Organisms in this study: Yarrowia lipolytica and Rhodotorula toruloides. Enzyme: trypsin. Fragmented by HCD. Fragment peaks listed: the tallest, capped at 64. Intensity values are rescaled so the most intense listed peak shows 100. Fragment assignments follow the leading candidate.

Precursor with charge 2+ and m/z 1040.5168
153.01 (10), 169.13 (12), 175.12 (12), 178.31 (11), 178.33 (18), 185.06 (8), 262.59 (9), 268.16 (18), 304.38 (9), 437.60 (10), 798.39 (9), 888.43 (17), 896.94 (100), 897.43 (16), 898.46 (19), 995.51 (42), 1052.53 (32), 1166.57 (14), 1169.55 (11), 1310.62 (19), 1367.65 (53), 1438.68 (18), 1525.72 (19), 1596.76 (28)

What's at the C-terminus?
Arginine [R].

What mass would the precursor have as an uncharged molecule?
2079.019 Da. Working: subtract the proton mass 1.00728 from the m/z, then multiply by 2.

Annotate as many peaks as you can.
- y1 +R, 175.12
- y8, 898.46
- y9 +P, 995.51
- y10 +G, 1052.53
- y11 +N, 1166.57
- y13 +GS, 1310.62
- y14 +G, 1367.65
- y15 +A, 1438.68
- y16 +S, 1525.72
- y17 +A, 1596.76
- y19++ +PV, 896.94
- y19-NH3++, 888.43
- internal PVA, 268.16

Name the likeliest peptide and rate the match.
SSIPVASAGGSNGPPPTADELR (firm, 99%)

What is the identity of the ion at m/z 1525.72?
m/z: 1525.72 | Ion: y16 | Description: the last 16 residues (SAGGSNGPPPTADELR), charge 1+